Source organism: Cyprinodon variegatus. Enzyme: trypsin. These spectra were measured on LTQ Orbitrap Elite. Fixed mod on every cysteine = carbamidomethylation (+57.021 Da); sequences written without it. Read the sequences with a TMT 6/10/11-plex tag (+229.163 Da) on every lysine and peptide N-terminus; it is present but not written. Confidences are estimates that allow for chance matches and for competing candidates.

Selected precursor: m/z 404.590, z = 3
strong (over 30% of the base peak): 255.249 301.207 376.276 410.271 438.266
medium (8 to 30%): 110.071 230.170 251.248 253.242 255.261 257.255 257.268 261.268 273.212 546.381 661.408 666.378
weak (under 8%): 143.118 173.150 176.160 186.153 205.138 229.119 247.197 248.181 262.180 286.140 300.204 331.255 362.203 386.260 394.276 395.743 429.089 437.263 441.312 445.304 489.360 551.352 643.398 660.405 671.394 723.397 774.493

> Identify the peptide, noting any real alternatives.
{"AHIDGLK": 0.99}

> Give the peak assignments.
110.071: immonium H, 229.119: int ID, 230.170: whole tag, 273.212: a1, 286.140: int IDG, 301.207: b1, 362.203: b5++, 376.276: y1, 410.271: a2, 438.266: b2, 489.360: y2, 546.381: y3, 551.352: b3, 643.398: y4-H2O, 661.408: y4, 666.378: b4, 723.397: b5, 774.493: y5

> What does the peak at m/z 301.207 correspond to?
For m/z 301.207, the assignment is b1: the first residue (A), charge 1+.

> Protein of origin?
Signal recognition particle 14 kDa protein (A0A3Q2E4M4), residues 89 to 95.

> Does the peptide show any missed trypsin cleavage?
Zero missed sites.

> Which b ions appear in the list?
b1, b2, b3, b4 and b5.